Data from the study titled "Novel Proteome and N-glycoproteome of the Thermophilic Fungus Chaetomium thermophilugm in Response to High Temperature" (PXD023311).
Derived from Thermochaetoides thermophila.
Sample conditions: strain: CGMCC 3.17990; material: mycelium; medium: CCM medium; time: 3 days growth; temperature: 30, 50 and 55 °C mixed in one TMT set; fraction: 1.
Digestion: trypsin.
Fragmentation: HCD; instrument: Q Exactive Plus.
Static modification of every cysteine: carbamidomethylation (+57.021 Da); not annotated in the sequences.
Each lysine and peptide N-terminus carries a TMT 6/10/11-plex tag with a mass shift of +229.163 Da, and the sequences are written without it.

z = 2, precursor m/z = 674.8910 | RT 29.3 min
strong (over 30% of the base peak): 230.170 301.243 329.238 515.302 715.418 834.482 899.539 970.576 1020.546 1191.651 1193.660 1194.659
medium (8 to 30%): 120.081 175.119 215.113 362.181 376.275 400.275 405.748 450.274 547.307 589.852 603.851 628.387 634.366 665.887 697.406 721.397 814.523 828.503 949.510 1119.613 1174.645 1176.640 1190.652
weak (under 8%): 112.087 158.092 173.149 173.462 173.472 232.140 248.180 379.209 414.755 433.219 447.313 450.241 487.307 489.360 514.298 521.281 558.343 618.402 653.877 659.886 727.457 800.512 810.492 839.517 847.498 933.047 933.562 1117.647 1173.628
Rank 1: VADLSLAAFGR (prob. 0.99)
Molecular formula: C58[13C]4H102N15[15N]O17
Theoretical neutral mass: 1347.7713 Da
Error: -2.9 ppm
Explained intensity: 62%
Backbone bonds with an ion: 10 of 10
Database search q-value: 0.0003
Labelled peaks: 834.482: y8, 1020.546: y10, 515.302: b3, 230.170: tag ion, 329.238: b1, 899.539: b7, 970.576: b8, 715.418: b5, 301.243: a1, 828.503: b6, 175.119: y1, 949.510: y9, 120.081: immonium F, 665.887: p-H2O²⁺, 362.181: y3-NH3, 721.397: y7, 697.406: b5-H2O, 628.387: b4, 400.275: b2, 215.113: y2-NH3, 634.366: y6, 810.492: b6-H2O, 521.281: y5, 158.092: y1-NH3, 379.209: y3, 1117.647: b9, 433.219: y4-NH3, 450.241: y4, 800.512: a6, 112.087: immonium R-NH3, 232.140: y2, 487.307: a3